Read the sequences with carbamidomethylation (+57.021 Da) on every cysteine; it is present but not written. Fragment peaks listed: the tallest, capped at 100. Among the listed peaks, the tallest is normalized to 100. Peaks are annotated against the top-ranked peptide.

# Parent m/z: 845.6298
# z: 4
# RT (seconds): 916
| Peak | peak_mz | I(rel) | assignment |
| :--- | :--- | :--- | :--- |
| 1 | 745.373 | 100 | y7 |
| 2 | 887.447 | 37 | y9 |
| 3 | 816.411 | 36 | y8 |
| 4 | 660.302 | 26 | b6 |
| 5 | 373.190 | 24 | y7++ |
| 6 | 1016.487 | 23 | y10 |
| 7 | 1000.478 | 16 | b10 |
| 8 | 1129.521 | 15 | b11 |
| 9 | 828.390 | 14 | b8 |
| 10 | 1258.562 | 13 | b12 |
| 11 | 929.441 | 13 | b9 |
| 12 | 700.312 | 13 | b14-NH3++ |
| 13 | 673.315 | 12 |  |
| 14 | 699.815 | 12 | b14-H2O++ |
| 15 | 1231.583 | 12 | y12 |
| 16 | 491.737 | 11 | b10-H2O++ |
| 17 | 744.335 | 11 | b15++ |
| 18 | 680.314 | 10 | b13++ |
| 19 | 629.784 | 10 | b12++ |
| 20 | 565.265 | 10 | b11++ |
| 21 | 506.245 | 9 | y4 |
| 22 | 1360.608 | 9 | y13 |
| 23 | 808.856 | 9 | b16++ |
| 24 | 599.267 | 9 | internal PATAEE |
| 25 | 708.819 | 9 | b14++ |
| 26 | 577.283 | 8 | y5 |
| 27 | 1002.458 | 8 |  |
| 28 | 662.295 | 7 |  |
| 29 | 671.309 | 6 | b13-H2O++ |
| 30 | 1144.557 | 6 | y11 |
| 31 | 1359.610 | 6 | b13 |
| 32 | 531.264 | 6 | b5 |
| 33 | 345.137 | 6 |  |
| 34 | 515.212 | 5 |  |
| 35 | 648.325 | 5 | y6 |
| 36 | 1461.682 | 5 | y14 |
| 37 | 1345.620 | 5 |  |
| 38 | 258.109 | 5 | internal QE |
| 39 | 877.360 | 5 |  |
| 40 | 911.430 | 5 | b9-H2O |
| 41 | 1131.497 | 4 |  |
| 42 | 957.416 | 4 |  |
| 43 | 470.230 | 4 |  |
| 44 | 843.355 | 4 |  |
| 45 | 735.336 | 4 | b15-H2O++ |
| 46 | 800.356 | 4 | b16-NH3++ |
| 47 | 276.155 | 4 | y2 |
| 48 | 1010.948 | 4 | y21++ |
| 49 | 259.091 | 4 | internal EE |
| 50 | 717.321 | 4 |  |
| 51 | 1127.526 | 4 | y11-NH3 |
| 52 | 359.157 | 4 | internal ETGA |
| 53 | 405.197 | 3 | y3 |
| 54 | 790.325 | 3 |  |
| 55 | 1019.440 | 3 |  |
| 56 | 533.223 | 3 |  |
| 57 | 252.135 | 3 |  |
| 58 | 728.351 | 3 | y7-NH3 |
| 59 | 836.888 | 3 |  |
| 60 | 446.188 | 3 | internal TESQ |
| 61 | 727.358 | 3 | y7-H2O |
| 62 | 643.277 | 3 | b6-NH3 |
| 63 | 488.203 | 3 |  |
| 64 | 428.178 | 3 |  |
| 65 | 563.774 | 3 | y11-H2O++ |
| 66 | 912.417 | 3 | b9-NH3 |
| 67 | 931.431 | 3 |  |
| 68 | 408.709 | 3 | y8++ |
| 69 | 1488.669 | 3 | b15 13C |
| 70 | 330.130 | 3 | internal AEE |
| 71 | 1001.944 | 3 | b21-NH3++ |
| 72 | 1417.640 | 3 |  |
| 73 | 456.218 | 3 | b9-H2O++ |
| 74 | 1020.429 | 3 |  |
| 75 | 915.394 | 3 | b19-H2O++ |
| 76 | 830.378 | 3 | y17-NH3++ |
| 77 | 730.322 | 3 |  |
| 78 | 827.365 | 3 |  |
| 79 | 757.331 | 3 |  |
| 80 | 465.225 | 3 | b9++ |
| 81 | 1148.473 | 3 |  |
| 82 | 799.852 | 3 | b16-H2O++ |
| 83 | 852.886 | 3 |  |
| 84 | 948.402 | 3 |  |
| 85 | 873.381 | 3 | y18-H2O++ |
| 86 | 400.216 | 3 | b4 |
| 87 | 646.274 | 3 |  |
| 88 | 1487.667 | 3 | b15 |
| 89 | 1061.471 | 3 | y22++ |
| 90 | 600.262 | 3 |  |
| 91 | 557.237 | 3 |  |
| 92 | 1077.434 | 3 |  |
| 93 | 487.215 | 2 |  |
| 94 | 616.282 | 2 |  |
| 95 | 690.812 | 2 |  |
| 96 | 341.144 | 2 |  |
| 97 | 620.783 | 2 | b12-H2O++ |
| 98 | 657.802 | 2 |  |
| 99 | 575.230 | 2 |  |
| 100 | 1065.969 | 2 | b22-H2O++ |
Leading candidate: KAAEMEPATAEETGAESSGATESQEAAPAATEEK
How sure: confident, 99%
Mods: none | Monoisotopic mass: 3378.4893 Da | Matched intensity: 81% | Neutral mass: 3378.490 Da

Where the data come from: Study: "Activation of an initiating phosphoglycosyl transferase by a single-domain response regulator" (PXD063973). Taxon: Myxococcus xanthus DK 1622. Sample conditions: strain: DK1622 background; material: cells. The enzyme used for digestion was trypsin. Instrument: Orbitrap Exploris 480 (fragmentation by HCD).